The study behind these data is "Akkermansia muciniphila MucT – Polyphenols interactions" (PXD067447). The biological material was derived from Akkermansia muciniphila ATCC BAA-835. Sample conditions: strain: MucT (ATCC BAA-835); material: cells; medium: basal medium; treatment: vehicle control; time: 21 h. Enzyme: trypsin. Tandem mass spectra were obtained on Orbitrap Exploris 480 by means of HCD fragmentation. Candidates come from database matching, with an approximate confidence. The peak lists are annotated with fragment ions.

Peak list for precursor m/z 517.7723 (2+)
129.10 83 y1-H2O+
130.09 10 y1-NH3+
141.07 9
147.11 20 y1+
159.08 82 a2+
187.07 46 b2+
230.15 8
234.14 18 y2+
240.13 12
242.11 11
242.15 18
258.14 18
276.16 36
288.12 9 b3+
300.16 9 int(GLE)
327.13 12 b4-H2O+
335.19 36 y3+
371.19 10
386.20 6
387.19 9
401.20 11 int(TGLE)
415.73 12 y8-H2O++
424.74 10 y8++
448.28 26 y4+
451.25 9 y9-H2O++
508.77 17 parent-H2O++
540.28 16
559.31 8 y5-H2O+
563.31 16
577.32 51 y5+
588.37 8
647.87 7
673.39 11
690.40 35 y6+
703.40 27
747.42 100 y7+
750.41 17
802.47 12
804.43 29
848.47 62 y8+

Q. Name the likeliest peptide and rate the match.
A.
#1 DATGLEITSK - 0.99
Apparently also in the isolation window: KEPQGPLVDAIKEK, 3+, precursor 517.96. Ions: b2+ 258.14, y2+ 276.16, b5+ 540.28, y5+ 588.37, y6+ 703.40, b7+ 750.41, y7+ 802.47